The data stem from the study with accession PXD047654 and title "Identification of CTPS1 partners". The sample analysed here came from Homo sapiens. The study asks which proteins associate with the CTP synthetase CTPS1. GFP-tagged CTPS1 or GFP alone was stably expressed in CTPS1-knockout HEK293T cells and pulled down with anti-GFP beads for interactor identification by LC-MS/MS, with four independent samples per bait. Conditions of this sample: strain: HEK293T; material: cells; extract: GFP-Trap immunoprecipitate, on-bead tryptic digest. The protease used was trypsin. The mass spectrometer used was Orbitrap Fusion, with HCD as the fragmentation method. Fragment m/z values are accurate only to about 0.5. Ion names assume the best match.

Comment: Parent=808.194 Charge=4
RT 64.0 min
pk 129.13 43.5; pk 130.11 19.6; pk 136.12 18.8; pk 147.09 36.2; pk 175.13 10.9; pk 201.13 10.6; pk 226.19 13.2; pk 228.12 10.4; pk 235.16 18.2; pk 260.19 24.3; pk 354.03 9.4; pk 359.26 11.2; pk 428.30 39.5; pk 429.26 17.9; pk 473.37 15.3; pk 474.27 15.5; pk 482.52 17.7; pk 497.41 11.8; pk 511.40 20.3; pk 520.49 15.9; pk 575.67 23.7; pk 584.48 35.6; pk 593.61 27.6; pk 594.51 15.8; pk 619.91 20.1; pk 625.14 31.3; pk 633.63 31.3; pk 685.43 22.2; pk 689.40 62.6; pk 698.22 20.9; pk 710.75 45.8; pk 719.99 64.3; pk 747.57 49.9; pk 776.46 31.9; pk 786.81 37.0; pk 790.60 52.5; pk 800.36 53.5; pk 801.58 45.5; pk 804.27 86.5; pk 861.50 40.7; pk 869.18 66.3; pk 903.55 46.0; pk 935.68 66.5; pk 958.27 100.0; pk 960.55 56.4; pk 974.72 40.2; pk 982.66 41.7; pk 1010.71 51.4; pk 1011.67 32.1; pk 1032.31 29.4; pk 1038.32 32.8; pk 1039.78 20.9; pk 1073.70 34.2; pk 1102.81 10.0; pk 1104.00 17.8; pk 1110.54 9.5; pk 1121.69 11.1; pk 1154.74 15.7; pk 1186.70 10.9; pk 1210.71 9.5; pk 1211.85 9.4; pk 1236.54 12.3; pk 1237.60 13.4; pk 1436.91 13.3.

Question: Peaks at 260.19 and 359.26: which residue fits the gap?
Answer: The separation is 99.07, consistent with valine (V) at residue mass 99.07.

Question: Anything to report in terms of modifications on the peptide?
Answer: No, there is none to report.

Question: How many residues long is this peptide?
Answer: Peptide length = 29 residues.

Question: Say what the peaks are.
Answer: 147.09 [y1], 260.19 [y2], 359.26 [y3], 474.27 [y4], 747.57 [y7], 861.50 [y8], 960.55 [y9], 1073.70 [y10], 1210.71 [y11], 869.18 [y16++], 982.66 [y18++], 1032.31 [y19++], 482.52 [b4], 520.49 [b9++], 584.48 [b10++], 698.22 [b12++], 1010.71 [b18++], 719.99 [b19+++], 958.27 [b26+++], 129.13 [y1-H2O], 790.60 [b21+++ or y14++], 1039.78 [b9 or y28+++]

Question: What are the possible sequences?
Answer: {"LRVLEDGKQQVQVVGLQEHLVNSADDVIK": "confident, 99%"}

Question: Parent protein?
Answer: Kinesin-like protein KIF2C (KIF2C, Q99661), residues 419 to 447.

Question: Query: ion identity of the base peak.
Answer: At m/z 958.27 the ion is b26+++, which denotes the first 26 residues (LRVLEDGKQQVQVVGLQEHLVNSADD), charge 3+.

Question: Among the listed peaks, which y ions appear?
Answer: y1, y2, y3, y4, y7, y8, y9, y10, y11, y16, y18 and y19.

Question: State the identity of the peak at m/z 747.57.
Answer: m/z 747.57 represents y7, namely the last 7 residues (SADDVIK), charge 1+.